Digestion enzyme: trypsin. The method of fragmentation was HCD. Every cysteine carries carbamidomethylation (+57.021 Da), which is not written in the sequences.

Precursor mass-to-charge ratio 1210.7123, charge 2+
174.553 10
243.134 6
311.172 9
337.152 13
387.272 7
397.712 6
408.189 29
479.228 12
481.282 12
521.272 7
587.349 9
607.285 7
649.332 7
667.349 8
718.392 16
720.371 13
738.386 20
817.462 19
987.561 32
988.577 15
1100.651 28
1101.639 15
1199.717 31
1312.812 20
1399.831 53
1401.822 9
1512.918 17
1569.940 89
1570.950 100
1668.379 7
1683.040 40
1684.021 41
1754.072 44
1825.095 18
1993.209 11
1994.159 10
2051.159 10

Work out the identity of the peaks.
387.272 -> y3 +VLR, 587.349 -> y5 +AE, 718.392 -> y6 +M, 817.462 -> y7 +V, 987.561 -> y9 +GI, 1100.651 -> y10 +I, 1199.717 -> y11 +V, 1312.812 -> y12 +L, 1399.831 -> y13 +S, 1512.918 -> y14 +L, 1569.940 -> y15 +G, 1683.040 -> y16 +I, 1754.072 -> y17 +A, 1825.095 -> y18 +A, 1993.209 -> y20 +PA, 243.134 -> b2 +LE, 667.349 -> b7, 738.386 -> b8 +A, 988.577 -> y20-NH3^2, 649.332 -> b7-H2O, 720.371 -> b8-H2O, 311.172 -> int. PAAA, 1570.950 -> y15 13C

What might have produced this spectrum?
1. LEQGPAAAIGLSLVIGIVMAEVLR (90%)